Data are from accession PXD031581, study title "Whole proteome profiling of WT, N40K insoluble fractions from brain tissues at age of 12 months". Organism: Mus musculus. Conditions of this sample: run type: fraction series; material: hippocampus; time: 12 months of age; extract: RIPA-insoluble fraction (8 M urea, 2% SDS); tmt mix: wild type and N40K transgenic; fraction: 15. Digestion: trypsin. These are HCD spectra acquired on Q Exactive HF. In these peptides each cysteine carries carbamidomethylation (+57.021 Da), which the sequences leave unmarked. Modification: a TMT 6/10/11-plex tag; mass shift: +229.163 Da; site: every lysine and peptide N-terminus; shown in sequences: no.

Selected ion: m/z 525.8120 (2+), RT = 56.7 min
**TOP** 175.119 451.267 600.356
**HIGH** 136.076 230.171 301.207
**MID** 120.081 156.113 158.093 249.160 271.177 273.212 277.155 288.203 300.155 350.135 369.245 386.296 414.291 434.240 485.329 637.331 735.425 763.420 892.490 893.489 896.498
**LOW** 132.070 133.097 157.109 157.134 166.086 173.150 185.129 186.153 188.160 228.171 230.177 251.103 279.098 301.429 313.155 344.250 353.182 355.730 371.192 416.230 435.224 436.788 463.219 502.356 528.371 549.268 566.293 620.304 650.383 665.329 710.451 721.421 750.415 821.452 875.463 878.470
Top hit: ALADYIR
Est. probability: 60%
Next best: AIADYLR (35%)
Measured neutral mass: 1049.609 Da
Assigned peaks (top candidate): Imm-Y 136.076, y1-H2O 157.109, internal LA-CO 157.134, y1-NH3 158.093, y1 175.119, internal LA 185.129, tag ion 230.171, internal YI-CO 249.160, internal DY-CO 251.103, y2-NH3 271.177, a1 273.212, internal YI 277.155, internal DY 279.098, y2 288.203, internal LAD 300.155, b1 301.207, internal ADY 350.135, a2 386.296, b2 414.291, y3-NH3 434.240, y3 451.267, internal LADY 463.219, b3 485.329, y4-NH3 549.268, y4 566.293, b4 600.356, y5-NH3 620.304, y5 637.331, a5 735.425, y6 750.415, b5 763.420